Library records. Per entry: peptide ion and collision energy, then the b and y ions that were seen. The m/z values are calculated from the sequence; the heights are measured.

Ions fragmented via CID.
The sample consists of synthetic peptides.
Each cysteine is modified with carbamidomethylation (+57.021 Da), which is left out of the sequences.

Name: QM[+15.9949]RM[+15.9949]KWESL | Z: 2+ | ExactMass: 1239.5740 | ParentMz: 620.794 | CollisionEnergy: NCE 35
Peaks
MZ=219.134 intensity=6 ann=y2
MZ=276.101 intensity=2 ann=b2
MZ=290.123 intensity=1 ann=b4++
MZ=348.177 intensity=8 ann=y3
MZ=354.170 intensity=1 ann=b5++
MZ=405.197 intensity=2 ann=y6++
MZ=432.202 intensity=5 ann=b3
MZ=447.210 intensity=13 ann=b6++
MZ=483.247 intensity=11 ann=y7++
MZ=511.731 intensity=71 ann=b7++
MZ=534.256 intensity=17 ann=y4
MZ=555.247 intensity=67 ann=b8++
MZ=556.765 intensity=100 ann=y8++
MZ=662.351 intensity=8 ann=y5
MZ=707.333 intensity=33 ann=b5
MZ=809.386 intensity=4 ann=y6
MZ=893.412 intensity=17 ann=b6
MZ=965.487 intensity=7 ann=y7
MZ=1022.455 intensity=2 ann=b7
END

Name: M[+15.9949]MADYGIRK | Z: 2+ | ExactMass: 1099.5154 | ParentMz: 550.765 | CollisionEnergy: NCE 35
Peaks
MZ=237.163 intensity=1 ann=y4++
MZ=279.083 intensity=20 ann=b2
MZ=303.214 intensity=8 ann=y2
MZ=318.695 intensity=3 ann=y5++
MZ=350.120 intensity=18 ann=b3
MZ=376.208 intensity=1 ann=y6++
MZ=411.727 intensity=10 ann=y7++
MZ=416.298 intensity=4 ann=y3
MZ=465.147 intensity=50 ann=b4
MZ=473.319 intensity=24 ann=y4
MZ=477.247 intensity=10 ann=y8++
MZ=477.712 intensity=10 ann=b8++
MZ=628.211 intensity=4 ann=b5
MZ=636.383 intensity=100 ann=y5
MZ=685.232 intensity=2 ann=b6
MZ=751.410 intensity=41 ann=y6
MZ=798.316 intensity=3 ann=b7
MZ=822.447 intensity=54 ann=y7
MZ=953.487 intensity=6 ann=y8
MZ=954.417 intensity=10 ann=b8
END

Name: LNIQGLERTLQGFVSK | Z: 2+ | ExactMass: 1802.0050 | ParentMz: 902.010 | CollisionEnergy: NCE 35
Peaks
MZ=333.213 intensity=21 ann=y3
MZ=341.218 intensity=5 ann=b3
MZ=440.250 intensity=2 ann=y8++
MZ=462.767 intensity=3 ann=b8++
MZ=469.277 intensity=7 ann=b4
MZ=480.282 intensity=7 ann=y4
MZ=513.291 intensity=2 ann=b9++
MZ=526.298 intensity=2 ann=b5
MZ=537.303 intensity=56 ann=y5
MZ=569.833 intensity=5 ann=b10++
MZ=633.862 intensity=9 ann=b11++
MZ=639.364 intensity=7 ann=y11++
MZ=639.382 intensity=7 ann=b6
MZ=662.373 intensity=26 ann=b12++
MZ=665.362 intensity=26 ann=y6
MZ=667.875 intensity=11 ann=y12++
MZ=731.904 intensity=14 ann=y13++
MZ=735.907 intensity=30 ann=b13++
MZ=778.446 intensity=16 ann=y7
MZ=785.441 intensity=11 ann=b14++
MZ=788.446 intensity=65 ann=y14++
MZ=828.957 intensity=10 ann=b15++
MZ=845.468 intensity=18 ann=y15++
MZ=879.493 intensity=34 ann=y8
MZ=924.526 intensity=19 ann=b8
MZ=1025.574 intensity=18 ann=b9
MZ=1035.595 intensity=33 ann=y9
MZ=1138.658 intensity=63 ann=b10
MZ=1164.637 intensity=20 ann=y10
MZ=1266.716 intensity=100 ann=b11
MZ=1277.721 intensity=5 ann=y11
MZ=1323.738 intensity=24 ann=b12
MZ=1334.743 intensity=36 ann=y12
MZ=1462.801 intensity=6 ann=y13
MZ=1470.806 intensity=58 ann=b13
MZ=1569.875 intensity=70 ann=b14
MZ=1575.885 intensity=2 ann=y14
MZ=1656.907 intensity=15 ann=b15
END

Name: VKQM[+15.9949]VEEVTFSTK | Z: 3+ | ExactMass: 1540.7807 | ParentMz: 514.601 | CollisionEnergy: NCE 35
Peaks
MZ=147.113 intensity=1 ann=y1
MZ=228.171 intensity=7 ann=b2
MZ=241.634 intensity=1 ann=y4++
MZ=248.160 intensity=3 ann=y2
MZ=252.136 intensity=1 ann=b4++
MZ=292.158 intensity=8 ann=y5++
MZ=301.670 intensity=10 ann=b5++
MZ=335.193 intensity=20 ann=y3
MZ=341.692 intensity=11 ann=y6++
MZ=356.229 intensity=2 ann=b3
MZ=366.191 intensity=35 ann=b6++
MZ=406.213 intensity=3 ann=y7++
MZ=430.713 intensity=37 ann=b7++
MZ=470.735 intensity=11 ann=y8++
MZ=480.247 intensity=33 ann=b8++
MZ=482.261 intensity=43 ann=y4
MZ=503.265 intensity=52 ann=b4
MZ=520.269 intensity=1 ann=y9++
MZ=530.771 intensity=26 ann=b9++
MZ=583.309 intensity=100 ann=y5
MZ=593.787 intensity=3 ann=y10++
MZ=602.333 intensity=16 ann=b5
MZ=604.305 intensity=4 ann=b10++
MZ=647.821 intensity=4 ann=b11++
MZ=657.816 intensity=28 ann=y11++
MZ=682.377 intensity=34 ann=y6
MZ=698.345 intensity=6 ann=b12++
MZ=721.863 intensity=11 ann=y12++
MZ=731.376 intensity=14 ann=b6
MZ=811.420 intensity=43 ann=y7
MZ=860.418 intensity=21 ann=b7
MZ=940.462 intensity=8 ann=y8
MZ=959.487 intensity=5 ann=b8
MZ=1039.531 intensity=1 ann=y9
MZ=1060.534 intensity=1 ann=b9
END

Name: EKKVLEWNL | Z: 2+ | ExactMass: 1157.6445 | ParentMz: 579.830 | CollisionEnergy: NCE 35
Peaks
MZ=243.158 intensity=9 ann=b4++
MZ=246.145 intensity=39 ann=y2
MZ=258.145 intensity=4 ann=b2
MZ=364.221 intensity=2 ann=b6++
MZ=386.240 intensity=7 ann=b3
MZ=432.224 intensity=66 ann=y3
MZ=451.261 intensity=7 ann=y7++
MZ=457.261 intensity=16 ann=b7++
MZ=485.308 intensity=29 ann=b4
MZ=514.282 intensity=100 ann=b8++
MZ=515.308 intensity=93 ann=y8++
MZ=561.267 intensity=82 ann=y4
MZ=598.392 intensity=40 ann=b5
MZ=674.351 intensity=20 ann=y5
MZ=727.435 intensity=55 ann=b6
MZ=773.419 intensity=12 ann=y6
MZ=901.514 intensity=46 ann=y7
MZ=913.514 intensity=39 ann=b7
MZ=1027.557 intensity=8 ann=b8
MZ=1029.609 intensity=3 ann=y8
END

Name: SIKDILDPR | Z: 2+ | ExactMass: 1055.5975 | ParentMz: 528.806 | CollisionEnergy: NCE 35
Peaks
MZ=175.119 intensity=4 ann=y1
MZ=201.123 intensity=1 ann=b2
MZ=272.172 intensity=92 ann=y2
MZ=279.168 intensity=1 ann=b5++
MZ=307.187 intensity=1 ann=y5++
MZ=329.218 intensity=1 ann=b3
MZ=387.199 intensity=1 ann=y3
MZ=393.224 intensity=1 ann=b7++
MZ=428.748 intensity=2 ann=y7++
MZ=441.750 intensity=1 ann=b8++
MZ=444.245 intensity=1 ann=b4
MZ=485.290 intensity=1 ann=y8++
MZ=500.283 intensity=1 ann=y4
MZ=557.329 intensity=2 ann=b5
MZ=613.367 intensity=1 ann=y5
MZ=670.413 intensity=1 ann=b6
MZ=728.394 intensity=2 ann=y6
MZ=785.440 intensity=100 ann=b7
MZ=856.489 intensity=1 ann=y7
MZ=882.493 intensity=1 ann=b8
END

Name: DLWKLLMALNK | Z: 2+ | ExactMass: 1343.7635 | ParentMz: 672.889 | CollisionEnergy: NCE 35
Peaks
MZ=229.118 intensity=6 ann=b2
MZ=261.156 intensity=19 ann=y2
MZ=345.204 intensity=3 ann=y6++
MZ=374.240 intensity=13 ann=y3
MZ=385.234 intensity=2 ann=b6++
MZ=415.198 intensity=32 ann=b3
MZ=445.277 intensity=28 ann=y4
MZ=450.754 intensity=2 ann=b7++
MZ=486.273 intensity=6 ann=b8++
MZ=543.293 intensity=13 ann=b4
MZ=558.834 intensity=36 ann=y9++
MZ=576.317 intensity=52 ann=y5
MZ=599.836 intensity=7 ann=b10++
MZ=615.376 intensity=43 ann=y10++
MZ=656.377 intensity=58 ann=b5
MZ=689.401 intensity=50 ann=y6
MZ=769.461 intensity=26 ann=b6
MZ=802.486 intensity=100 ann=y7
MZ=900.501 intensity=17 ann=b7
MZ=930.581 intensity=48 ann=y8
MZ=971.538 intensity=19 ann=b8
MZ=1084.622 intensity=23 ann=b9
MZ=1116.660 intensity=11 ann=y9
MZ=1198.665 intensity=11 ann=b10
END

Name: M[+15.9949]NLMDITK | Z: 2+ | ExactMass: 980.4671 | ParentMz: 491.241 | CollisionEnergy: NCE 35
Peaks
MZ=147.113 intensity=13 ann=y1
MZ=248.160 intensity=59 ann=y2
MZ=262.086 intensity=35 ann=b2
MZ=304.160 intensity=1 ann=y5++
MZ=360.702 intensity=6 ann=y6++
MZ=361.245 intensity=51 ann=y3
MZ=375.170 intensity=52 ann=b3
MZ=476.271 intensity=76 ann=y4
MZ=506.210 intensity=15 ann=b4
MZ=607.312 intensity=100 ann=y5
MZ=621.237 intensity=40 ann=b5
MZ=720.396 intensity=63 ann=y6
MZ=734.321 intensity=25 ann=b6
MZ=834.439 intensity=15 ann=y7
MZ=835.369 intensity=19 ann=b7
END

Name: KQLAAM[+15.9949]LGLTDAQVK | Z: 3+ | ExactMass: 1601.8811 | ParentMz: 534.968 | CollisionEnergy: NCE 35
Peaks
MZ=185.626 intensity=1 ann=b3++
MZ=221.145 intensity=1 ann=b4++
MZ=223.142 intensity=1 ann=y4++
MZ=246.181 intensity=5 ann=y2
MZ=257.161 intensity=2 ann=b2
MZ=330.181 intensity=21 ann=b6++
MZ=331.179 intensity=14 ann=y6++
MZ=370.245 intensity=5 ann=b3
MZ=374.240 intensity=7 ann=y3
MZ=386.723 intensity=25 ann=b7++
MZ=387.721 intensity=21 ann=y7++
MZ=415.234 intensity=41 ann=b8++
MZ=416.232 intensity=19 ann=y8++
MZ=441.282 intensity=12 ann=b4
MZ=445.277 intensity=17 ann=y4
MZ=471.776 intensity=97 ann=b9++
MZ=472.774 intensity=18 ann=y9++
MZ=512.319 intensity=18 ann=b5
MZ=522.299 intensity=78 ann=b10++
MZ=546.292 intensity=6 ann=y10++
MZ=560.304 intensity=49 ann=y5
MZ=579.813 intensity=26 ann=b11++
MZ=581.810 intensity=5 ann=y11++
MZ=617.329 intensity=5 ann=y12++
MZ=659.354 intensity=29 ann=b6
MZ=661.352 intensity=100 ann=y6
MZ=673.871 intensity=4 ann=y13++
MZ=679.361 intensity=36 ann=b13++
MZ=728.895 intensity=65 ann=b14++
MZ=737.900 intensity=5 ann=y14++
MZ=772.439 intensity=15 ann=b7
MZ=774.436 intensity=33 ann=y7
MZ=829.460 intensity=22 ann=b8
MZ=831.457 intensity=25 ann=y8
MZ=942.544 intensity=8 ann=b9
MZ=944.541 intensity=6 ann=y9
MZ=1043.592 intensity=1 ann=b10
MZ=1091.577 intensity=1 ann=y10
MZ=1229.656 intensity=1 ann=b12
END

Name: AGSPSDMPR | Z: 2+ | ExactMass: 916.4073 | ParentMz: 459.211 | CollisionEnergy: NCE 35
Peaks
MZ=129.066 intensity=1 ann=b2
MZ=175.119 intensity=1 ann=y1
MZ=216.098 intensity=8 ann=b3
MZ=272.172 intensity=10 ann=y2
MZ=303.139 intensity=1 ann=y5++
MZ=313.151 intensity=1 ann=b4
MZ=351.666 intensity=100 ann=y6++
MZ=395.182 intensity=50 ann=y7++
MZ=400.183 intensity=1 ann=b5
MZ=403.212 intensity=7 ann=y3
MZ=423.692 intensity=2 ann=y8++
MZ=515.210 intensity=4 ann=b6
MZ=518.239 intensity=3 ann=y4
MZ=605.271 intensity=6 ann=y5
MZ=646.250 intensity=5 ann=b7
MZ=702.324 intensity=26 ann=y6
MZ=743.303 intensity=1 ann=b8
MZ=789.356 intensity=2 ann=y7
MZ=846.377 intensity=1 ann=y8
END

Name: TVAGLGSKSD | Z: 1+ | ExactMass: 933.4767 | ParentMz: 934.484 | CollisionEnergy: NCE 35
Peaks
MZ=329.182 intensity=1 ann=b4
MZ=349.172 intensity=7 ann=y3
MZ=436.204 intensity=4 ann=y4
MZ=442.266 intensity=7 ann=b5
MZ=493.225 intensity=16 ann=y5
MZ=499.287 intensity=3 ann=b6
MZ=586.320 intensity=4 ann=b7
MZ=606.309 intensity=7 ann=y6
MZ=663.331 intensity=21 ann=y7
MZ=714.414 intensity=18 ann=b8
MZ=734.368 intensity=41 ann=y8
MZ=801.446 intensity=100 ann=b9
END

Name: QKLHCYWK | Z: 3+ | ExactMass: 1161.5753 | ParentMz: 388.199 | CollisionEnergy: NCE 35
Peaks
MZ=129.084 intensity=33 ann=b2++
MZ=147.113 intensity=9 ann=y1
MZ=248.631 intensity=1 ann=y3++
MZ=254.156 intensity=7 ann=b4++
MZ=328.647 intensity=80 ann=y4++
MZ=333.192 intensity=6 ann=y2
MZ=334.171 intensity=8 ann=b5++
MZ=370.245 intensity=6 ann=b3
MZ=397.176 intensity=16 ann=y5++
MZ=415.703 intensity=4 ann=b6++
MZ=453.718 intensity=93 ann=y6++
MZ=496.255 intensity=16 ann=y3
MZ=507.304 intensity=7 ann=b4
MZ=508.742 intensity=100 ann=b7++
MZ=517.766 intensity=34 ann=y7++
MZ=656.286 intensity=46 ann=y4
MZ=830.398 intensity=1 ann=b6
END